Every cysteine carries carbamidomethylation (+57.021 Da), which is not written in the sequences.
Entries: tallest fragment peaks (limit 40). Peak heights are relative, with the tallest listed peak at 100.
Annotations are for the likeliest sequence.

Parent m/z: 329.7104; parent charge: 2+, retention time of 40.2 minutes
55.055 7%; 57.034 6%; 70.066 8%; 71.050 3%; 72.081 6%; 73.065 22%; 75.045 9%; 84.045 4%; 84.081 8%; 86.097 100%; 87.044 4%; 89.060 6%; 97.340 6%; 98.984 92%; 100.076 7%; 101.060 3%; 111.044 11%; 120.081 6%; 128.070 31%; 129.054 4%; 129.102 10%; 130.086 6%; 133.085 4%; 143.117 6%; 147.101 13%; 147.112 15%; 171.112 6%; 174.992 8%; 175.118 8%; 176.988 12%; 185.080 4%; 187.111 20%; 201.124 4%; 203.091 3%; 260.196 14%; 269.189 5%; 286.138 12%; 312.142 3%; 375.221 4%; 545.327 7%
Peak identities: 187.111 = b2 +VS, 171.112 = y2-H2O, 72.081 = Imm-V, 86.097 = Imm-L/I
Ranked matches: {"VSLLGGL": "50%"}

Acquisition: Organism: Sus scrofa domesticus. The study asks whether oxygen availability controls OXPHOS enzyme assembly and activity in subsarcolemmal and interfibrillar cardiac mitochondria. Piglets were ventilated under normobaric (control) or hyperbaric hyperoxic (HBO) conditions for 240 min. This dataset is a full tissue proteome of heart tissue, split into a Triton-insoluble myofilament pellet and a soluble supernatant, used to check for general tissue remodeling. The sample: material: heart tissue (left ventricle); treatment: control (normobaric ventilation); extract: Triton X-100 insoluble pellet (myofilaments). The digesting enzyme was trypsin. Spectra were recorded on Q Exactive using HCD fragmentation.